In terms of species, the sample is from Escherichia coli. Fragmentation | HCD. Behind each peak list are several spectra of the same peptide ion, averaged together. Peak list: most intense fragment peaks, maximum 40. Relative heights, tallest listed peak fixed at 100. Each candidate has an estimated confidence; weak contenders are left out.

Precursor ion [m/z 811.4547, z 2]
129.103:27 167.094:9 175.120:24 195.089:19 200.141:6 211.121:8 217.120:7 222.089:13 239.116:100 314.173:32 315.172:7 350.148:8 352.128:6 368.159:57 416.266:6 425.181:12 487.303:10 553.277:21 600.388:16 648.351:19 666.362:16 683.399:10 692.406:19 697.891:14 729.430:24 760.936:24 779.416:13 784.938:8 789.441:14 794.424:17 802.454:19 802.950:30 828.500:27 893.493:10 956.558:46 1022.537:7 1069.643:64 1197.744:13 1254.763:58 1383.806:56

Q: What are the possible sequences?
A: THEGKLQVELAQLR (99%)

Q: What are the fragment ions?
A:
mz,ion
175.12,y1
416.27,y3
487.30,y4
600.39,y5
729.43,y6
828.50,y7
956.56,y8
1069.64,y9
1197.74,y10
1254.76,y11
1383.81,y12
692.41,y12^2
760.94,y13^2
239.12,b2
368.16,b3
425.18,b4
553.28,b5
666.36,b6
794.42,b7
893.49,b8
1022.54,b9
683.40,y12-H2O^2
350.15,b3-H2O
648.35,b6-H2O
211.12,a2
802.45,p-H2O^2
802.95,p-NH3^2
314.17,int(ELA)
315.17,int(EGK)